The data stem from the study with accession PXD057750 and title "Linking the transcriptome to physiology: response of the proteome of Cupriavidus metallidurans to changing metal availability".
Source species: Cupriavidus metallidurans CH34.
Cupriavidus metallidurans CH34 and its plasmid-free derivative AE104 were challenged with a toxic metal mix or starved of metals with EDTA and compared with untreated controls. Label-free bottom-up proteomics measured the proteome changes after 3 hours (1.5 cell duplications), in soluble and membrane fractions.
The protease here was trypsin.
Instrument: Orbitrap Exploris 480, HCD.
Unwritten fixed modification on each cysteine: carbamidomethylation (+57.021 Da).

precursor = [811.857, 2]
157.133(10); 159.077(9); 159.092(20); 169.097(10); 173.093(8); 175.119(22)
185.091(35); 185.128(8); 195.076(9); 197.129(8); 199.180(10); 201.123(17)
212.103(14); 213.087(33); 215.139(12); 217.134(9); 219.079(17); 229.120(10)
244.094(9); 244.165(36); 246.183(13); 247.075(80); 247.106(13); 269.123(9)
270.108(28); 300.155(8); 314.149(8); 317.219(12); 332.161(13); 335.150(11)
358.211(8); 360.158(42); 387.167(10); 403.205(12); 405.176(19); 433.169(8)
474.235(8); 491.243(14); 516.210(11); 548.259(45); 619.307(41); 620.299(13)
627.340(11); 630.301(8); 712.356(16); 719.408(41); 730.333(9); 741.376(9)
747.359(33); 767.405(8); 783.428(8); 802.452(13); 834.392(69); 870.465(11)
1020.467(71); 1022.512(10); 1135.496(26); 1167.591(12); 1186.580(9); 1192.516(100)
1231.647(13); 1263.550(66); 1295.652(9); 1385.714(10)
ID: MDIAGDWSQAGGVCR, probability 99%
Mods: only the fixed ones
Formula: C66H103N21O23S2
Share of listed intensity explained: 58%
Source protein: Cobalamin (Vitamin B12) synthesis (cobW, Q1LS65)
Residues: 259-273
Protein's organism: Cupriavidus metallidurans
Precursor neutral mass: 1621.699 Da
Order not shown by the fragments: M1-D2, G12-V13
Ions assigned: 175.119 y1+ +R | 335.150 y2+ +C | 491.243 y4+ +GV | 548.259 y5+ +G | 619.307 y6+ +A | 747.359 y7+ +Q | 834.392 y8+ +S | 1020.467 y9+ +W | 1135.496 y10+ +D | 1192.516 y11+ +G | 1263.550 y12+ +A | 247.075 b2+ +MD | 360.158 b3+ +I | 730.333 y7-NH3+ | 219.079 a2+ | 332.161 a3+ | 157.133 internal-IA-CO | 185.128 internal-IA | 201.123 internal-DI-CO | 229.120 internal-DI | 244.094 internal-AGD | 300.155 internal-DIA | 314.149 internal-QAGG | 159.092 W immonium